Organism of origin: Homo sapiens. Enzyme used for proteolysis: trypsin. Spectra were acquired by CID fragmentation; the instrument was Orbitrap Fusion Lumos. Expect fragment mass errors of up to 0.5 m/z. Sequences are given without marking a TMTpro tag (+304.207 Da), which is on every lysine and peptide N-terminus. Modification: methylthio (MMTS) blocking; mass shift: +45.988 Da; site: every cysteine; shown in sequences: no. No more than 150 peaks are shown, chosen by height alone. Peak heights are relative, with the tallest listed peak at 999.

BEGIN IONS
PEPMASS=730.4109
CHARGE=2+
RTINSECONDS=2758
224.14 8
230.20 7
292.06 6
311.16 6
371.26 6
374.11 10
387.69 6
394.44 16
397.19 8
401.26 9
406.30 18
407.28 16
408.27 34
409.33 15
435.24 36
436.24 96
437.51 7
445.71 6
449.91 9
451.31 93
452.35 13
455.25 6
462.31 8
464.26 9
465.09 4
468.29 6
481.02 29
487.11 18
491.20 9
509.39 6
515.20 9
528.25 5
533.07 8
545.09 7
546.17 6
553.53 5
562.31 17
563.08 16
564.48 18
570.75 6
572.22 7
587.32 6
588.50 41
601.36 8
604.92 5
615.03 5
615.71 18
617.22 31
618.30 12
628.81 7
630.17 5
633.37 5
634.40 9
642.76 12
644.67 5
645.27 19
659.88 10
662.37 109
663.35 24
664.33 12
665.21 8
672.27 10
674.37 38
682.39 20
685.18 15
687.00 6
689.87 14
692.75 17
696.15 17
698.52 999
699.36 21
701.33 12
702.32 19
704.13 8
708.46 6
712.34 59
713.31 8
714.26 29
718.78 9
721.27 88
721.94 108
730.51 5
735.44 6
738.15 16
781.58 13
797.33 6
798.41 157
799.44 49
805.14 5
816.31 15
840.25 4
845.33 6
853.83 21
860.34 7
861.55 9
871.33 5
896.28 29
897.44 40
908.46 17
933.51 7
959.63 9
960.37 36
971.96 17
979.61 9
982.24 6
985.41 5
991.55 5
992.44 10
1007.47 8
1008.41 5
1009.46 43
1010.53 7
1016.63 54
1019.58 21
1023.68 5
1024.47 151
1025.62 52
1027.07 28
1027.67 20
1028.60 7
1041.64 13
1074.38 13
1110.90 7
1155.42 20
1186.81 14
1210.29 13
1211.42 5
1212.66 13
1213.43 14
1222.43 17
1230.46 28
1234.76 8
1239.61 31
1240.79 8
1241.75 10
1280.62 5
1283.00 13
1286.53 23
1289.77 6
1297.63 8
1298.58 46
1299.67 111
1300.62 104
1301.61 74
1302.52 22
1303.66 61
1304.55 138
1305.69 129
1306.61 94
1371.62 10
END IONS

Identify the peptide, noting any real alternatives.
  MPEM(ox)SIK - fairly high, 85%
  another sequence or form - very low, 15%

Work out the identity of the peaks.
y4	798.41
y6	1024.47
b3	662.37
b1	436.24
y1	451.31
prec-H2O++	721.27
y6 isotope	1025.62
y4 isotope	799.44
b6	1009.46
a1	408.27
b5	896.28
b3 isotope	663.35
y1 isotope	452.35
b6 isotope	1010.53

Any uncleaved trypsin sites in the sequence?
None present.

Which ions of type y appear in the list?
y1, y4 and y6.

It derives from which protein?
Neuroblast differentiation-associated protein AHNAK (AHNAK, Q09666), residues 1441 to 1447.